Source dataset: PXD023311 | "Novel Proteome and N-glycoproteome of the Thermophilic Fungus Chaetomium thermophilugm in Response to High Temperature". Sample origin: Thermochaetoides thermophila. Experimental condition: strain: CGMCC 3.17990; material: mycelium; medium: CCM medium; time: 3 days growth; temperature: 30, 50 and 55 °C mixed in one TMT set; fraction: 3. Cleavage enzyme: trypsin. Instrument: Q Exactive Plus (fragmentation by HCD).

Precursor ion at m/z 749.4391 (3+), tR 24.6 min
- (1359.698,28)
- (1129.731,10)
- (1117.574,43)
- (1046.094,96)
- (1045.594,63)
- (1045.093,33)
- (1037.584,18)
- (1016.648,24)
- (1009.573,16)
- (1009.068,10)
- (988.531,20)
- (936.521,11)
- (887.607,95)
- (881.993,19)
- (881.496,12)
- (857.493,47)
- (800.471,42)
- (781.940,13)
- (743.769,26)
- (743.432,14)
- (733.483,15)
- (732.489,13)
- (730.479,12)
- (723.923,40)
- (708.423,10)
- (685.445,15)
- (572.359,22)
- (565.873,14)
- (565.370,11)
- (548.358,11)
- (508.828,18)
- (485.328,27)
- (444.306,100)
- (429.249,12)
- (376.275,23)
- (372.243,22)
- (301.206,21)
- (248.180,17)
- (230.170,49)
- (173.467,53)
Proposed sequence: [+229.1629]-AALSIDGMEIEPGK[+229.1629]K[+229.1629]
Conf.: near certain
Theoretical neutral mass: 2245.2960 Da
Bond coverage: 12 of 14
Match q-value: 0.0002
Protein's organism: Chaetomium thermophilum
Neutral mass: 2245.295 Da
Labelled peaks:
- (1359.698,28) = b11
- (1129.731,10) = y6
- (1117.574,43) = b9
- (1046.094,96) = ?
- (1045.594,63) = ?
- (1045.093,33) = ?
- (1037.584,18) = ?
- (1016.648,24) = y5
- (1009.573,16) = ?
- (1009.068,10) = ?
- (988.531,20) = b8
- (936.521,11) = ?
- (887.607,95) = y4
- (881.993,19) = y12^2+ 13C
- (881.496,12) = y12^2+
- (857.493,47) = b7
- (800.471,42) = b6
- (781.940,13) = ?
- (743.769,26) = precursor-NH3^3+
- (743.432,14) = precursor-H2O^3+
- (733.483,15) = ?
- (732.489,13) = ?
- (730.479,12) = ?
- (723.923,40) = y9^2+
- (708.423,10) = ?
- (685.445,15) = b5
- (572.359,22) = b4
- (565.873,14) = y6^2+ 13C
- (565.370,11) = y6^2+
- (548.358,11) = ?
- (508.828,18) = y5^2+
- (485.328,27) = b3
- (444.306,100) = y4^2+
- (429.249,12) = ?
- (376.275,23) = y1
- (372.243,22) = b2
- (301.206,21) = b1
- (248.180,17) = ?
- (230.170,49) = tag ion
- (173.467,53) = ?